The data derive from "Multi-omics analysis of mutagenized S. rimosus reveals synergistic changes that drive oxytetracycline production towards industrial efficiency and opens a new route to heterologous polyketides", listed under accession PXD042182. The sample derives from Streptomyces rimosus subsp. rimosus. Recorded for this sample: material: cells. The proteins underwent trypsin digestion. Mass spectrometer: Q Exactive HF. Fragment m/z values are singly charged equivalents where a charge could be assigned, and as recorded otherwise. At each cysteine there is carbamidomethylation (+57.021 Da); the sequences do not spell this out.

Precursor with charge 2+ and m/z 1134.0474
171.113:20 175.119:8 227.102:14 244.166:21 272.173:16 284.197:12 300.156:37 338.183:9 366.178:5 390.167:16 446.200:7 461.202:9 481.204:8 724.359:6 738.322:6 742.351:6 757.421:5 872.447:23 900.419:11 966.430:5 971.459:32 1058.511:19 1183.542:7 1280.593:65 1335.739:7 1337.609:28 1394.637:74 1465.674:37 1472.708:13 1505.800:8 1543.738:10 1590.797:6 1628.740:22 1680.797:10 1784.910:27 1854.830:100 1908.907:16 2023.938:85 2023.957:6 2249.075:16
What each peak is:
y_2 +PK	244.17
y_6	724.36
y_18	2023.96
b_4	446.20
b_7 +VLV	757.42
b_8 +D	872.45
b_10 +AD	1058.51
b_13 +WVE	1472.71
b_14 +A	1543.74
b_15 +H	1680.80
b_17 +ID	1908.91
b_18 +D	2023.94
int(VEA)	300.16
int(HID)	366.18
int(HIDD)	481.20
Ranked matches: {"SRSDVLVDADWVEAHIDDPK": "near certain"}
Chemical formula: C98H151N27O35 | Precursor mass error: -2.8 ppm | Explained intensity: 33% | Measured neutral mass: 2266.080 Da | Stretches of unproven order: S1-R2, S3-D4, V5-V7, A9-D10, W11-E13, I16-D17, P19-K20